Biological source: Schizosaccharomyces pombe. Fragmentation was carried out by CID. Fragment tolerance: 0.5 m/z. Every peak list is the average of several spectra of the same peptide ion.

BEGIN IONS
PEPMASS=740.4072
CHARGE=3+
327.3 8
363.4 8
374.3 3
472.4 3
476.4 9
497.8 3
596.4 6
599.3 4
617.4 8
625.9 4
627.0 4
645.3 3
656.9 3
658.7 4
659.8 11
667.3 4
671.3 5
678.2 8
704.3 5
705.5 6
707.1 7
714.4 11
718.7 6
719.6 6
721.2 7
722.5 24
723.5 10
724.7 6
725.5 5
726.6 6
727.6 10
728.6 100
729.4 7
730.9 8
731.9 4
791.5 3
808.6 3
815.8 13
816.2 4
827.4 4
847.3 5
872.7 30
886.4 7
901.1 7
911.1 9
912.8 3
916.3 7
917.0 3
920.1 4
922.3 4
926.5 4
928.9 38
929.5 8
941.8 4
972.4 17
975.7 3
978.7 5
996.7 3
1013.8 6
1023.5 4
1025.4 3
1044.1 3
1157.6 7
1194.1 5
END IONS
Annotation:
m/z 363.4: y3
m/z 476.4: y4
m/z 596.4: y10^2
m/z 815.8: b15^2
m/z 872.7: b16^2
m/z 928.9: b17^2
m/z 972.4: b18^2
m/z 1157.6: b11
Suggested sequence: LLGVFNDPTAEVNLFLLSTR, 90%
Molecular formula: C102H163N25O30
Calculated mass: 2218.1998 Da
Matched intensity: 24%
Protein: Chromatin structure-remodeling complex subunit snf21 (snf21, Q9UTN6)
Residues: 794-813
Species: Schizosaccharomyces pombe
Order not fixed by the main ion series: L1-A10, V12-F15, T19-R20